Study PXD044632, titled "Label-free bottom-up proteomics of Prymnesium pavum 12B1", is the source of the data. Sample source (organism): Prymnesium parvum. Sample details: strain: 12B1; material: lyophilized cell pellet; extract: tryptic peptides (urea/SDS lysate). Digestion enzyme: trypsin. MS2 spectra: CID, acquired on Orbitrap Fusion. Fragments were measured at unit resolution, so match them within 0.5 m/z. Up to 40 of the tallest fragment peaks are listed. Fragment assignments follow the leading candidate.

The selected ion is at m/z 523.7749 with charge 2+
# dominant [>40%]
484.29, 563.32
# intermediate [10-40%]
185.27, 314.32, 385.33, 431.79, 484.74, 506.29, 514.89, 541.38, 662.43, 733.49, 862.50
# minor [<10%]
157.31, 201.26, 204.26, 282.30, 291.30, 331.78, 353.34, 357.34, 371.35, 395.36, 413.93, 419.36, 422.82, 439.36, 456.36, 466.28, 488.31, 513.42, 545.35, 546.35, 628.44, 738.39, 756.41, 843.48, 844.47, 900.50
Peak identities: {"y2 +GK": 204.26, "y3 +S": 291.30, "y4 +Q": 419.36, "y5 +S": 506.29, "y6 +G": 563.32, "y7 +V": 662.43, "y8 +A": 733.49, "y9 +E": 862.50, "y9++": 431.79, "b2 +AI": 185.27, "b3 +E": 314.32, "b4 +A": 385.33, "b5 +V": 484.29, "b6 +G": 541.38, "b7 +S": 628.44, "b8 +Q": 756.41, "b9 +S": 843.48, "b10 +G": 900.50, "y6-H2O": 545.35, "y9-H2O++": 422.82, "b5-H2O": 466.28, "a2": 157.31, "a5": 456.36, "p-H2O++": 514.89}
Match: AIEAVGSQSGK (confident)
Modified residues: none | Molecular formula: C43H75N13O17 | Precursor error: -4.9 ppm | Matched intensity: 92% | Bonds covered: 9 of 10 | Measured neutral mass: 1045.535 Da